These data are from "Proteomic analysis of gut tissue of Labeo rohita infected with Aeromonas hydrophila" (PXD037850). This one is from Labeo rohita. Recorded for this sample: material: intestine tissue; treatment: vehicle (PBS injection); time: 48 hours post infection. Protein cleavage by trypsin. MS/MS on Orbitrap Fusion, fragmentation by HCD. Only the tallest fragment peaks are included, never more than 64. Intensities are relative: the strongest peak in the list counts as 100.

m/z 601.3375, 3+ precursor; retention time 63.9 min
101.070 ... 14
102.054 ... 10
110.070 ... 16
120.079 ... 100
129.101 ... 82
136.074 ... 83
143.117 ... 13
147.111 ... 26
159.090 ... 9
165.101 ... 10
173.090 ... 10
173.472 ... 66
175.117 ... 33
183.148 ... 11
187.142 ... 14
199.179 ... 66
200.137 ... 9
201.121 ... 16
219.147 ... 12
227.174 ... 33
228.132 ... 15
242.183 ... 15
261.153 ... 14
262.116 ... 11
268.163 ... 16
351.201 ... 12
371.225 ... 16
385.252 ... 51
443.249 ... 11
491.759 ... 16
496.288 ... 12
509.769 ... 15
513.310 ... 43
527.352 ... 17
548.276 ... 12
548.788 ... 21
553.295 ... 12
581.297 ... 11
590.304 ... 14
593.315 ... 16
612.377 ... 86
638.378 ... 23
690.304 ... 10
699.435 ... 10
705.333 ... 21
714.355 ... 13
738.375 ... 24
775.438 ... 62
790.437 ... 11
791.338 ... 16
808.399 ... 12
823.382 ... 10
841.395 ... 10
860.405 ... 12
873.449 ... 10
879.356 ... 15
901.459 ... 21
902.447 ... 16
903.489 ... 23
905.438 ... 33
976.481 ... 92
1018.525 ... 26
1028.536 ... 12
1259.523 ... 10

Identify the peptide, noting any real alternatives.
LKEPAVFNQYVQPIR
Confidence: 99%

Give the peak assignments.
m/z 101.070: immonium Q
m/z 102.054: immonium E
m/z 120.079: immonium F
m/z 136.074: immonium Y
m/z 175.117: y1
m/z 242.183: b2
m/z 261.153: b5-18(2+)
m/z 268.163: internal-PAV
m/z 371.225: b3
m/z 385.252: y3
m/z 496.288: y4-17
m/z 513.310: y4
m/z 612.377: y5
m/z 638.378: b6
m/z 775.438: y6
m/z 903.489: y7

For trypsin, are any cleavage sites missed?
missed=1; after K2.

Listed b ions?
b2, b3 and b6.

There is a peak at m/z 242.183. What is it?
The ion at m/z 242.183 is b2, corresponding to the first 2 residues (LK), charge 1+.

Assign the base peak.
Peak at m/z 120.079, assigned immonium F: the immonium ion of phenylalanine.